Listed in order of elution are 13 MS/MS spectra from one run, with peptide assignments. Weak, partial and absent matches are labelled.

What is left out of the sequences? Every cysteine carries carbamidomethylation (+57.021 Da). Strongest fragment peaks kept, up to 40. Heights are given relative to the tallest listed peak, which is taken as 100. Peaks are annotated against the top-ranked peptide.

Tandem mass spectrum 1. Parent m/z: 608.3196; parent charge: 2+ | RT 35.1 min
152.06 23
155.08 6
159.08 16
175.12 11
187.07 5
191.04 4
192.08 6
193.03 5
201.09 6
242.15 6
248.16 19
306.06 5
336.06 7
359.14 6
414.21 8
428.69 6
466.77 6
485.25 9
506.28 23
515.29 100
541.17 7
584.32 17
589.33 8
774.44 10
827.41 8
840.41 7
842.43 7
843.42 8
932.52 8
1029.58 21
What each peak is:
  155.08 internal PG
  159.08 a2
  175.12 y1
  187.07 b2
  466.77 y9++
  506.28 y10-H2O++
  515.29 y10++
  589.33 y5
  774.44 y7
  932.52 y9
  1029.58 y10
Candidate: GEPGTGKTELAR, probability 0.90
Chemical formula: C50H86N16O19 | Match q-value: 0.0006 | Species: Ruegeria pomeroyi

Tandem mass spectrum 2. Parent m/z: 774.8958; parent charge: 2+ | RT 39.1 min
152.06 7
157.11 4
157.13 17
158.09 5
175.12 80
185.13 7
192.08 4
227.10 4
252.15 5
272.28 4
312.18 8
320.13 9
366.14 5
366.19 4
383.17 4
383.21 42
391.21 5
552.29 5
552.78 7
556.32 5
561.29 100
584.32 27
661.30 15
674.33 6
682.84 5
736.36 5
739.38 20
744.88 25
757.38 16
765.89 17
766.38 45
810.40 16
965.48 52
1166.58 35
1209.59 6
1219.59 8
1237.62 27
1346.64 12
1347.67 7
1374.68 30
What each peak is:
  157.11 y1-H2O
  157.13 a2
  158.09 y1-NH3
  175.12 y1
  185.13 b2
  227.10 internal PE
  312.18 y2
  366.19 y3-NH3
  383.21 y3
  552.29 y9-H2O++
  552.78 y9-NH3++
  561.29 y9++
  584.32 b5
  674.33 y11-NH3++
  682.84 y11++
  739.38 y6
  765.89 p-H2O++
  766.38 p-NH3++
  810.40 b7
  965.48 y8
  1166.58 b10
  1219.59 b11-H2O
  1237.62 b11
  1346.64 y11-H2O
  1374.68 b12
Candidate: ALQDRPEVQEAHR, probability 0.99
Chemical formula: C64H105N23O22 | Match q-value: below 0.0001 | Species: Ruegeria pomeroyi

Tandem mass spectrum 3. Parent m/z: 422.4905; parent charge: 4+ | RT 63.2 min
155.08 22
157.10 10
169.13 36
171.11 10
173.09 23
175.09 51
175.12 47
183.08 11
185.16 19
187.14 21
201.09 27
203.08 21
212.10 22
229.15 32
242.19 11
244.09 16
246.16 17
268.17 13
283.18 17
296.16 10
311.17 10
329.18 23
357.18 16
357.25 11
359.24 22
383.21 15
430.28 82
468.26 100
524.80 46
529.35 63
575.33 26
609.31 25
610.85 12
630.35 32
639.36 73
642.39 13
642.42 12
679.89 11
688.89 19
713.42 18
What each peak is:
  155.08 internal GP
  157.10 b2
  171.11 internal LG
  173.09 internal AT
  175.12 y1
  212.10 internal GGP
  246.16 y2
  283.18 a4
  311.17 b4
  329.18 internal VGAT
  383.21 y3
  468.26 y8++
  524.80 y9++
  575.33 y10++
  609.31 y5
  610.85 y11++
  630.35 y12-H2O++
  679.89 y13-H2O++
  688.89 y13++
Candidate: VGGPVGATLGIRPEHAR, probability 0.99
Chemical formula: C73H123N25O21 | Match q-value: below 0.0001 | Species: Ruegeria pomeroyi

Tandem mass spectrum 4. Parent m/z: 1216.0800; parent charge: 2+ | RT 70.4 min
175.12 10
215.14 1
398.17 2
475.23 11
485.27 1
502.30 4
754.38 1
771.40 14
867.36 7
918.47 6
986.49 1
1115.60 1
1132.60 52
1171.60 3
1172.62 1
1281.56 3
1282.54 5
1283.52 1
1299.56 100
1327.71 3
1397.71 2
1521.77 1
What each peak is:
  175.12 y1
  1132.60 b10
  1281.56 y10-H2O
  1282.54 y10-NH3
  1299.56 y10
Candidate: LYVTDDIAIQDWELSESFMR, probability 0.60

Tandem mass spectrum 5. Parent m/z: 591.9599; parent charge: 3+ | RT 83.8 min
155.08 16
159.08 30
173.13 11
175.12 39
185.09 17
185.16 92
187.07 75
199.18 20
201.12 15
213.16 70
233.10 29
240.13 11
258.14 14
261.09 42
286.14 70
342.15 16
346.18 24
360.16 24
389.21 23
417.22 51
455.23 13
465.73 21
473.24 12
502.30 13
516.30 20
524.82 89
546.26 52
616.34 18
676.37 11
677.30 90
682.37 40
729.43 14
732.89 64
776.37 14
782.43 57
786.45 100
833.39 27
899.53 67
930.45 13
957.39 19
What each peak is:
  175.12 y1
  233.10 a2
  240.13 internal VTG-H2O
  258.14 internal VTG
  261.09 b2
  342.15 b3-H2O
  346.18 y3
  360.16 b3
  417.22 y4
  455.23 b4-H2O
  465.73 y9++
  473.24 b4
  546.26 y5
  677.30 y6
  776.37 y7
  833.39 y8
  930.45 y9
Candidate: EMVIVTGGGPGVMEAGNR, probability 0.99
Chemical formula: C73H124N22O25S2 | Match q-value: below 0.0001 | Species: Ruegeria pomeroyi

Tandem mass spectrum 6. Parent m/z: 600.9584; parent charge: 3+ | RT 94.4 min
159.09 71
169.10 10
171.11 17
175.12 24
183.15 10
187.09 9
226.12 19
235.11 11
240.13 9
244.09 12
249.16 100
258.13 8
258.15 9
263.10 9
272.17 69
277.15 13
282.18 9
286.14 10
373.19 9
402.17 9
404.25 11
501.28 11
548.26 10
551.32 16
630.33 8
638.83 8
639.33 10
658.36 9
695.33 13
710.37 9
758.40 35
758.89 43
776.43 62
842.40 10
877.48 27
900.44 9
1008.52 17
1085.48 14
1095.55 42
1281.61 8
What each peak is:
  159.09 imm W
  226.12 internal PQ
  244.09 internal GDA
  249.16 a2
  258.13 internal AW
  258.15 y2-H2O
  277.15 b2
  286.14 internal LGD
  373.19 internal PQF
  404.25 y3
  501.28 internal PQFK
  551.32 y4
  630.33 internal PQFKE
  776.43 y6
  877.48 y7
  1008.52 y8
  1095.55 y9
Candidate: YLGDAWSMTPQFKEK, probability 0.99
Chemical formula: C83H121N19O24S | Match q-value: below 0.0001 | Species: Ruegeria pomeroyi
Likely co-fragmented peptide: IGADFFNCVR/2 at m/z 599.79, with b2 171.11, y1 175.12, y4 548.26, y5 695.33, y6 842.40, y9 1085.48

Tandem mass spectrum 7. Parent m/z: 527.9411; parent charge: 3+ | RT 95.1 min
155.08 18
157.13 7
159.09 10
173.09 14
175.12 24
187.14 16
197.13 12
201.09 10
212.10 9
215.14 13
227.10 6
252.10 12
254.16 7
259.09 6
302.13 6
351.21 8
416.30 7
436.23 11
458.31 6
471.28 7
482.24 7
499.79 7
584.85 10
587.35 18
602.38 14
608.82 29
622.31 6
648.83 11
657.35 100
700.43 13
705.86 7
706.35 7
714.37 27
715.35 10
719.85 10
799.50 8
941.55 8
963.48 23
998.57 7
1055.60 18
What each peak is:
  155.08 b2
  159.09 imm W
  175.12 y1
  212.10 internal PN
  252.10 b3-NH3
  254.16 internal PR
  351.21 internal PPR
  436.23 y4
  482.24 y8++
  608.82 y10++
  622.31 y5
  648.83 y11-NH3++
  657.35 y11++
  705.86 y12-NH3++
  706.35 y12-NH3++ M+1
  714.37 y12++
  963.48 y8
Candidate: GPNPPRPPFWGGFR, probability 0.99
Chemical formula: C76H104N22O16 | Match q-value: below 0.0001 | Species: Ruegeria pomeroyi

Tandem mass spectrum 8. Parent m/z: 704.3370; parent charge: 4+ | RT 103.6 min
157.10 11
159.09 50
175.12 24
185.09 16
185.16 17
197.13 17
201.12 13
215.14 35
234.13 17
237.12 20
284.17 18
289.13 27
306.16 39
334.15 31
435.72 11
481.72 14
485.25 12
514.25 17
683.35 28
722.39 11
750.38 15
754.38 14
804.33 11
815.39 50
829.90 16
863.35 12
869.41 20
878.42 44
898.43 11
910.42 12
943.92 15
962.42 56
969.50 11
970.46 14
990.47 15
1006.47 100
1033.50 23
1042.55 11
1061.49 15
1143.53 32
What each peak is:
  159.09 imm W
  284.17 y2
  306.16 a2
  334.15 b2
  683.35 y7
  754.38 y8
  869.41 y9
  970.46 y10
Candidate: WFVLSDSPPERDVEWTDAGAEAAHK selected as M+1, probability 0.90
Chemical formula: C126H181N33O41

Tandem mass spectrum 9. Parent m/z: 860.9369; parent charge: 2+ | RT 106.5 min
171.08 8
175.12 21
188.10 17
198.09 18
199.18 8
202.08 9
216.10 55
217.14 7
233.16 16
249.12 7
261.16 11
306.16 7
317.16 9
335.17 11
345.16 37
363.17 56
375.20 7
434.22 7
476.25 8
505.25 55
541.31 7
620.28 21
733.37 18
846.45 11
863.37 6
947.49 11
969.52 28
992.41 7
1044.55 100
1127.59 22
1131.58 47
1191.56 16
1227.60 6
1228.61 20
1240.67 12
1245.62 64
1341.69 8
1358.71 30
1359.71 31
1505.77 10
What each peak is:
  175.12 y1
  188.10 a2
  198.09 b2-H2O
  202.08 internal NS
  216.10 b2
  233.16 internal FL-CO
  249.12 internal TF
  261.16 internal FL
  306.16 y2
  335.17 a3
  345.16 b3-H2O
  363.17 b3
  375.20 internal FLN
  434.22 y3
  476.25 b4
  505.25 y4
  620.28 y5
  733.37 y6
  846.45 y7
  947.49 y8
  1044.55 y9
  1131.58 y10
  1227.60 y11-H2O
  1228.61 y11-NH3
  1245.62 y11
  1341.69 y12-NH3
  1358.71 y12
  1359.71 y12 M+1
  1505.77 y13
Candidate: NTFLNSPTLLDAQMR, probability 0.99
Chemical formula: C74H121N21O24S | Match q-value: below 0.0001 | Species: Ruegeria pomeroyi

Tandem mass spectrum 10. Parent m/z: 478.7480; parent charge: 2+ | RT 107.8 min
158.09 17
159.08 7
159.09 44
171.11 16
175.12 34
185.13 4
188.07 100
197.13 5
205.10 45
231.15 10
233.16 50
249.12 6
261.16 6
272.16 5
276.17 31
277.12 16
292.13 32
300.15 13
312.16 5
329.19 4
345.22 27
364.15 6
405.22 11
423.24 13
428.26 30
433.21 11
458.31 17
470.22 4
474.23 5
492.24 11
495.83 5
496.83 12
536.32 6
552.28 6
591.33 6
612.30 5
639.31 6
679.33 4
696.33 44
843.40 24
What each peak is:
  159.09 imm W
  205.10 y1
  233.16 a2
  261.16 b2
  292.13 y2
  364.15 internal FES
  405.22 internal KFE
  423.24 internal FKF
  492.24 internal KFES
  536.32 b4
  552.28 internal FKFE
  696.33 y5
  843.40 y6
Candidate: LFKFESW, probability 0.99
Chemical formula: C49H65N9O11 | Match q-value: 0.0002 | Species: Ruegeria pomeroyi

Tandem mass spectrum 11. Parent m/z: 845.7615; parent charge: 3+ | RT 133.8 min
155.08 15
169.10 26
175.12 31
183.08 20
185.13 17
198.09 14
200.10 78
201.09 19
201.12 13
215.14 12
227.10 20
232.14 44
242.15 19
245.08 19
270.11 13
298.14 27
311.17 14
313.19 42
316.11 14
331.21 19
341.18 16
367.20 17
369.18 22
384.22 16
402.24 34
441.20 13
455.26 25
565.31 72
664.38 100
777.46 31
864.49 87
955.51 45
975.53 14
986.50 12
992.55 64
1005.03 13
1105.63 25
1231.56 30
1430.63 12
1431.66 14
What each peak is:
  155.08 internal GP
  175.12 y1
  183.08 b2-NH3
  185.13 internal LA
  200.10 b2
  201.09 internal EA
  201.12 internal SI
  232.14 y2
  242.15 internal QL
  245.08 internal ED
  270.11 internal DGP
  313.19 b3
  316.11 internal DEA
  331.21 y3
  367.20 b4-NH3
  369.18 internal DGPV
  384.22 b4
  402.24 y4
  441.20 internal PVED
  455.26 b5
  565.31 y5
  664.38 y6
  777.46 y7
  864.49 y8
  975.53 y9-NH3
  986.50 b10
  992.55 y9
  1105.63 y10
  1430.63 b14
Candidate: AQLAAYDGPVEDEALQSIVYAVGR, probability 0.99
Chemical formula: C112H175N29O38 | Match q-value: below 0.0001 | Species: Ruegeria pomeroyi

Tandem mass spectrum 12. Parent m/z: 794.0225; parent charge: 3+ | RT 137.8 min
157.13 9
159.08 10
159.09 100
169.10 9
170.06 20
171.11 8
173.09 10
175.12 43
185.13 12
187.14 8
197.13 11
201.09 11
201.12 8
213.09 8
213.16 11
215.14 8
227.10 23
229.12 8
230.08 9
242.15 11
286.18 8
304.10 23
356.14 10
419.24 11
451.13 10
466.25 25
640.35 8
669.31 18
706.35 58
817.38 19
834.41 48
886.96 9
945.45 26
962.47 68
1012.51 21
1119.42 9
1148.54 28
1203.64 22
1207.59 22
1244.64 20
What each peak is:
  157.13 internal AL-CO
  159.08 internal GT
  159.09 imm W
  173.09 internal EA-CO
  175.12 y1
  185.13 internal AL
  201.09 internal EA
  227.10 internal PE
  304.10 b3
  356.14 internal PEE
  419.24 y3
  451.13 b4
  669.31 internal PEEIEA
  706.35 y6
  817.38 y7-NH3
  834.41 y7
  945.45 y8-NH3
  962.47 y8
  1119.42 b10
  1148.54 y9
Candidate: MDGM[Oxidation]PEEIEALWQQGTEMLR, probability 0.85
Chemical formula: C100H158N26O35S3 | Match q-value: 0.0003 | Species: Ruegeria pomeroyi

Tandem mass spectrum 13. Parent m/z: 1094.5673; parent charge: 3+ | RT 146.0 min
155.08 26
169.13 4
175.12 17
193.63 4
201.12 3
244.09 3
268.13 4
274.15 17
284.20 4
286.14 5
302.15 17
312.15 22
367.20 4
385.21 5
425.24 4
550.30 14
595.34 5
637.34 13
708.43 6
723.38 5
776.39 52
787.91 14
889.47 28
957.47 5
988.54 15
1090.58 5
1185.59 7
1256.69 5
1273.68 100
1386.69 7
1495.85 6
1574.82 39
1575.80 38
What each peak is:
  155.08 internal PG
  175.12 y1
  201.12 internal TV
  244.09 internal DQ
  268.13 internal PST-H2O
  284.20 b3
  286.14 internal PST
  302.15 internal PGF
  312.15 internal PVD
  385.21 internal PSTV
  425.24 internal LPVD
  550.30 y4
  595.34 b6
  637.34 y11++
  708.43 b7
  776.39 y6
  787.91 y14++
  889.47 y7
  988.54 y8
  1273.68 y11
  1574.82 y14
Candidate: GLLPVDLLACNLDQGQPGFPSTVLPEFLDR, probability 0.90
Chemical formula: C148H233N37O45S | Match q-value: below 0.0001 | Species: Ruegeria pomeroyi

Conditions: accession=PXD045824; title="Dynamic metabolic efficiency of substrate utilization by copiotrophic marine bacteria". The study covers Alteromonas macleodii and Ruegeria pomeroyi DSS-3. Conditions of this sample: strain: DSS-3; material: cells; medium: acetate. Digest: trypsin. Instrument for these spectra: Orbitrap Fusion.